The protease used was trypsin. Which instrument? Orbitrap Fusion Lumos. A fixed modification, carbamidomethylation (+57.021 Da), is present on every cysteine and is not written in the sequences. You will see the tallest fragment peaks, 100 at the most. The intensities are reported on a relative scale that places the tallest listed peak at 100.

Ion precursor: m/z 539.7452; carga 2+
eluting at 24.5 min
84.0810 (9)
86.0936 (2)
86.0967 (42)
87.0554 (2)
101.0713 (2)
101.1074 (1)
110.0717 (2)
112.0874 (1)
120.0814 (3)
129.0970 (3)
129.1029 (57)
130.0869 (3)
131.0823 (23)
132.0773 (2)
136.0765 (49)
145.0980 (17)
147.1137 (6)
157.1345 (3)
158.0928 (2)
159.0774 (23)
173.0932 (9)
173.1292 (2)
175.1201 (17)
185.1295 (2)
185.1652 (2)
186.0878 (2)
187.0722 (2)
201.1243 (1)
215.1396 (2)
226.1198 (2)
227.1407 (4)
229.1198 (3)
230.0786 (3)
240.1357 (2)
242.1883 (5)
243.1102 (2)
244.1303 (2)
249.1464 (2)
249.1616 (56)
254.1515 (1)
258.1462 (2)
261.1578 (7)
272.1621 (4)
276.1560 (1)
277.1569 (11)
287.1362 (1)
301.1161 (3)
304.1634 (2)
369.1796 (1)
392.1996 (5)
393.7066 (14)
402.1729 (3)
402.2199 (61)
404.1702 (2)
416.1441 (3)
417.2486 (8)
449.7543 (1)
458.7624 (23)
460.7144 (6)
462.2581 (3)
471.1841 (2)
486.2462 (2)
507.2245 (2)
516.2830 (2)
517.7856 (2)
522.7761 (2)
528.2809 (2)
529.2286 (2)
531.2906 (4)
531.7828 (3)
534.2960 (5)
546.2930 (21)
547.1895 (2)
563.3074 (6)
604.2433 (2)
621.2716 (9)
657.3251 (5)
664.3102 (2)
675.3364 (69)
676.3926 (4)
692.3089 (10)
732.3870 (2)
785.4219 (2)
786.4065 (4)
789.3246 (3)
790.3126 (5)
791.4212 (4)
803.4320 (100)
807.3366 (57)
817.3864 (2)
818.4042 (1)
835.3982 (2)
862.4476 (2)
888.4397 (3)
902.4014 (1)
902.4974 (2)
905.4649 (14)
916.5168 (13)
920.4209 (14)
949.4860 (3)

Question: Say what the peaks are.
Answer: y1 +K = 147.1137; y2 +N = 261.1578; y3 +M = 392.1996; y4 +D = 507.2245; y5 +N = 621.2716; y6 +A = 692.3089; y7 +N[+0.9840] = 807.3366; y7++ = 404.1702; y8 +L = 920.4209; y8++ = 460.7144; b2 +SA = 159.0774; b3 +L = 272.1621; y1-H2O = 129.1029; y1-NH3 = 130.0869; y2-NH3 = 244.1303; y5-NH3 = 604.2433; y7-H2O = 789.3246; y7-NH3 = 790.3126; b3-H2O = 254.1515; b4-H2O = 369.1796; a2 = 131.0823; N[+0.9840]AN internal = 301.1161; N[+0.9840]AND internal = 416.1441; immonium K-NH3 = 84.0810; immonium L/I = 86.0967; immonium N = 87.0554; immonium K = 101.1074

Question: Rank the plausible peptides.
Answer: SALN[+0.9840]ANDMNK (very high, 99%)